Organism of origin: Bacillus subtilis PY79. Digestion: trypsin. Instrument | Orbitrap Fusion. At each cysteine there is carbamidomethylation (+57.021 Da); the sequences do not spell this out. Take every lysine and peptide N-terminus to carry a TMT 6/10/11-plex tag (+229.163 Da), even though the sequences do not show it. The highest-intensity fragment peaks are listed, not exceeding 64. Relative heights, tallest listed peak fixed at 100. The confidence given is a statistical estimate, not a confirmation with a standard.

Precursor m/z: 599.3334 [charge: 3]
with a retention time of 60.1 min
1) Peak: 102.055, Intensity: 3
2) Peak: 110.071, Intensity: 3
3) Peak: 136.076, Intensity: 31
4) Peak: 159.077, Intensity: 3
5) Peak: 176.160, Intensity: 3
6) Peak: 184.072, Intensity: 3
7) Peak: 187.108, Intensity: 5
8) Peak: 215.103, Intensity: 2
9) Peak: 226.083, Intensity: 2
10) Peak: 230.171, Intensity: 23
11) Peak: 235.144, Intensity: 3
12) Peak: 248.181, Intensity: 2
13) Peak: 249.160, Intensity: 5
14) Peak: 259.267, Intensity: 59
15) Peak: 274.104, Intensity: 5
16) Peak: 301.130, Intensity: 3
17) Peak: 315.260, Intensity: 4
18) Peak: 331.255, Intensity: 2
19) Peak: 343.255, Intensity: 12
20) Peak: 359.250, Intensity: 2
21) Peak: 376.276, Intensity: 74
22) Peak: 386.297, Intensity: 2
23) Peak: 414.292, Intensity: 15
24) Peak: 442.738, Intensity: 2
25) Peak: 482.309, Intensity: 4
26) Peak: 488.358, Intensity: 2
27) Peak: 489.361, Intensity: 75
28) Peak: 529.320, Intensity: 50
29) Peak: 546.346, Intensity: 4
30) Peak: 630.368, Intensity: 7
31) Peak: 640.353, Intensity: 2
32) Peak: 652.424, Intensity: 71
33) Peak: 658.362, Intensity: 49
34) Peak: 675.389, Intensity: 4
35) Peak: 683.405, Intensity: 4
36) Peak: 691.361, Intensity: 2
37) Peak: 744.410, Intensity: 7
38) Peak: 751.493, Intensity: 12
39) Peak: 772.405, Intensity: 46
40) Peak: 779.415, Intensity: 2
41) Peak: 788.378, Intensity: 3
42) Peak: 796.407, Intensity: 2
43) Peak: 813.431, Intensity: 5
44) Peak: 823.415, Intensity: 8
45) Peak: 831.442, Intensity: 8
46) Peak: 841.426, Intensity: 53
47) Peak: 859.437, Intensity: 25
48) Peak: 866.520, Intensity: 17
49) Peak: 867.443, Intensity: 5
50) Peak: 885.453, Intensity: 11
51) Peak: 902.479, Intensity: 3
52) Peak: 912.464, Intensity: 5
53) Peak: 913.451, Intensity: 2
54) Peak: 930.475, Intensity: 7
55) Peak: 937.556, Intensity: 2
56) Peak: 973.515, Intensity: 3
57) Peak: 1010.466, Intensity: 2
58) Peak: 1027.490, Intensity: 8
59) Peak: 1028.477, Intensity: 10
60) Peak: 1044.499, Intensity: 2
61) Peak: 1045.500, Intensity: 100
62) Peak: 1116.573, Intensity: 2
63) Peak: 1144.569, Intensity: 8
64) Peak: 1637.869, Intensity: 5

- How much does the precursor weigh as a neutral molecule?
  Neutral mass: 1794.978 Da; formula: (m/z − 1.00728) × 3.

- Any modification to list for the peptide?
  No.

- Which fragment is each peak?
    376.28 y1+ +K
  489.36 y2+ +L
  652.42 y3+ +Y
  751.49 y4+ +V
  866.52 y5+ +D
  937.56 y6+ +A
  343.26 b1+ +L
  414.29 b2+ +A
  529.32 b3+ +D
  658.36 b4+ +E
  772.41 b5+ +N
  859.44 b6+ +S
  930.48 b7+ +A
  1045.50 b8+ +D
  1144.57 b9+ +V
  359.25 y1-NH3+
  640.35 b4-H2O+
  841.43 b6-H2O+
  912.46 b7-H2O+
  913.45 b7-NH3+
  1027.49 b8-H2O+
  1028.48 b8-NH3+
  315.26 a1+
  386.30 a2+
  630.37 a4+
  744.41 a5+
  831.44 a6+
  902.48 a7+
  1116.57 a9+
  159.08 int(SA)
  187.11 int(DV-CO)
  215.10 int(DV)
  274.10 int(SAD)
  102.06 imm E
  136.08 imm Y
  230.17 tag ion

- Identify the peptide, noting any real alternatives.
  - LADENSADVYLK (99%)

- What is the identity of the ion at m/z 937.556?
  m/z 937.556 corresponds to y6+, i.e. the last 6 residues (ADVYLK), charge 1+.